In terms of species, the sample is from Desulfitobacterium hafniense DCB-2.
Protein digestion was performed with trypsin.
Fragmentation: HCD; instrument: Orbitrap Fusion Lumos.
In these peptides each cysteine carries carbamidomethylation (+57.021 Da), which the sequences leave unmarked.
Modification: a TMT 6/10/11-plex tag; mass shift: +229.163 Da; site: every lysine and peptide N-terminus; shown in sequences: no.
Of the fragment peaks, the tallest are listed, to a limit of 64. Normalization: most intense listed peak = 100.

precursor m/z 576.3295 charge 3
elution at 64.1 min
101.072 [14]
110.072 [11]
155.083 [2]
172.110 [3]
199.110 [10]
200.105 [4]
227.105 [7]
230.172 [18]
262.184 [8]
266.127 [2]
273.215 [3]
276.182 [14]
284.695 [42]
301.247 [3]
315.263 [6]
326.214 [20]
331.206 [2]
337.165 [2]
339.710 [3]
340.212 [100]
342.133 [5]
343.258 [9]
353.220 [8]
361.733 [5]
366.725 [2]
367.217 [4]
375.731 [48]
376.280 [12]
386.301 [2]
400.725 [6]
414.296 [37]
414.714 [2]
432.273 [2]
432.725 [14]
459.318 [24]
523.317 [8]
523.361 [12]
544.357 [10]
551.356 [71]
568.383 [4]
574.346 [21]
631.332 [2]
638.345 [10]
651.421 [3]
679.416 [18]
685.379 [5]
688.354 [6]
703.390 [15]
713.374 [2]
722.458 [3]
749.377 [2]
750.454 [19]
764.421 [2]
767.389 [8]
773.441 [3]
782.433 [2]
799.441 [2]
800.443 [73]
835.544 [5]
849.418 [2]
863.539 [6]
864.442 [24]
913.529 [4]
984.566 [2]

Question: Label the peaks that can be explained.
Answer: 376.280: y1 +K, 523.317: y2 +M[Oxidation], 638.345: y3 +D, 767.389: y4 +E, 864.442: y5 +P, 432.725: y5(2+), 343.258: b1 +I, 414.296: b2 +A, 551.356: b3 +H, 276.182: b3(2+), 679.416: b4 +Q, 340.212: b4(2+), 750.454: b5 +A, 375.731: b5(2+), 863.539: b6 +L, 432.273: b6(2+), 459.318: y2-64, 574.346: y3-64, 703.390: y4-64, 749.377: y4-18, 800.443: y5-64, 400.725: y5-64(2+), 913.529: y6-64, 984.566: y7-64, 331.206: b4-18(2+), 366.725: b5-18(2+), 367.217: b5-17(2+), 315.263: a1, 386.301: a2, 523.361: a3, 651.421: a4, 722.458: a5, 835.544: a6, 172.110: int. QA-28, 199.110: int. PE-28, 200.105: int. QA, 227.105: int. PE, 266.127: int. HQ, 337.165: int. AHQ, 342.133: int. PED, 101.072: imm Q, 110.072: imm H, 230.172: cleaved tag

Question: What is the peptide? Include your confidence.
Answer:
1. IAHQALPEDM[Oxidation]K [confident, 99%]

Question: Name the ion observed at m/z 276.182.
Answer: Peak at m/z 276.182, assigned b3(2+): the first 3 residues (IAH), charge 2+.